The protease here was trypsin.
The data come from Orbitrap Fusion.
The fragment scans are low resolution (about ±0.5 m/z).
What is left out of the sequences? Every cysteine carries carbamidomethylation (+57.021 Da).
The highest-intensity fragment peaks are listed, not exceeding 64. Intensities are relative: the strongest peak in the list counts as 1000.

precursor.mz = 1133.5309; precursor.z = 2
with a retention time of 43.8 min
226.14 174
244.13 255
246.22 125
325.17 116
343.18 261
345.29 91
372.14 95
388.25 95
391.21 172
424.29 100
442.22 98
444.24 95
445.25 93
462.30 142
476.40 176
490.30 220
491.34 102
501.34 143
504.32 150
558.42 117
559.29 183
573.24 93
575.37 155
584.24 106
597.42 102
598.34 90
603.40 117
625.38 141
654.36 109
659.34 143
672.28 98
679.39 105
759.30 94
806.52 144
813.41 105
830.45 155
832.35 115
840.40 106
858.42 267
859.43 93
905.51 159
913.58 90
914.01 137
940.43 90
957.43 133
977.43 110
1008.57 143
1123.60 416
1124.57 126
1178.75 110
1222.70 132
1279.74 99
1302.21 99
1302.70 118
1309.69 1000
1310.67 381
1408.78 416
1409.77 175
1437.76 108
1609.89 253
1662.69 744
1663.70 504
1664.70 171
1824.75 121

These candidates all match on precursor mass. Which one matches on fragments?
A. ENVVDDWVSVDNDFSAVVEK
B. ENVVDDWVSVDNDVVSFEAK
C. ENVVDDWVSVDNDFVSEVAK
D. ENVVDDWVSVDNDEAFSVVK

It is D, ENVVDDWVSVDNDEAFSVVK. Count the b and y ions that match: 12 for A, 12 for B, 12 for C and 14 for D.

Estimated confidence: 99%
Matched peaks: 1309.69 is y12 | 1408.78 is y13 | 1123.60 is y10 | 1310.67 is y12 iso1 | 858.42 is b7 | 343.18 is b3 | 244.13 is b2 | 1409.77 is y13 iso1 | 226.14 is b2-H2O | 830.45 is a7 | 1008.57 is y9 | 957.43 is b8 | 1222.70 is y11 | 246.22 is y2 | 1824.75 is y16 | 325.17 is b3-H2O | 654.36 is b6-H2O | 840.40 is b7-H2O | 424.29 is b4-H2O | 442.22 is b4 | 672.28 is b6 | 859.43 is b7 iso1 | 345.29 is y3 | 940.43 is b8-NH3